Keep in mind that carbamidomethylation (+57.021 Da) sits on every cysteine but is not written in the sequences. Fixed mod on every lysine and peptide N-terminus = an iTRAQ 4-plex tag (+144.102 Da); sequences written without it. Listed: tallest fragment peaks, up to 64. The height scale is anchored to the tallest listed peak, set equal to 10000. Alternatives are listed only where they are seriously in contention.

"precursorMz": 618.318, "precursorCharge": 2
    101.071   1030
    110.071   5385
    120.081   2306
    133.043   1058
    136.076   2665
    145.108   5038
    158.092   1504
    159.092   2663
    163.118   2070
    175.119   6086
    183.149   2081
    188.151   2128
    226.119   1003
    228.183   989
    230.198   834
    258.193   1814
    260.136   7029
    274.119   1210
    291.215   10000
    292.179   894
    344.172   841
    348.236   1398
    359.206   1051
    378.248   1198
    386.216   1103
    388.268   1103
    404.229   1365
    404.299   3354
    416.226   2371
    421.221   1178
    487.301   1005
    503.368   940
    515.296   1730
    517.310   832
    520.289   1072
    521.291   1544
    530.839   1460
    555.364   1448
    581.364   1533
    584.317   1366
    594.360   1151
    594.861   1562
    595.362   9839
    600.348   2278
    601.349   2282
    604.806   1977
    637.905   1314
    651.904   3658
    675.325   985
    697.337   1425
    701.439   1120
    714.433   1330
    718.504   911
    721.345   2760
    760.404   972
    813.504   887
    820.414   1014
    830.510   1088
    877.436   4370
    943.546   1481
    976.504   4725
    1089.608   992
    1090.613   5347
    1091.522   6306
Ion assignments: 175.119 -> y1; 721.345 -> y5; 820.414 -> y6; 877.436 -> y7; 976.504 -> y8; 260.136 -> b1; 359.206 -> b2; 416.226 -> b3; 515.296 -> b4; 675.325 -> b5; 158.092 -> y1-NH3; 344.172 -> y2-NH3; 487.301 -> a4; 133.043 -> immonium C(cam); 159.092 -> immonium W; 145.108 -> cleaved tag
Rank 1: DVGVCLSWR
Confidence: 99%
Calculated mass: 1234.6250 Da | Matched intensity: 30% | Bond coverage: 6 of 8 | Protein match: Mucin-2 (Muc5b, E9Q5I3) | Taxon: Mus musculus | Order taken from the database: L6-W8

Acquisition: Organism(s): Mus musculus. Sample details: material: sperm; itraq mix: Cmtm4 knockout and wild type. The protein sample was treated with trypsin for digestion. Mass spectrometer: Q Exactive.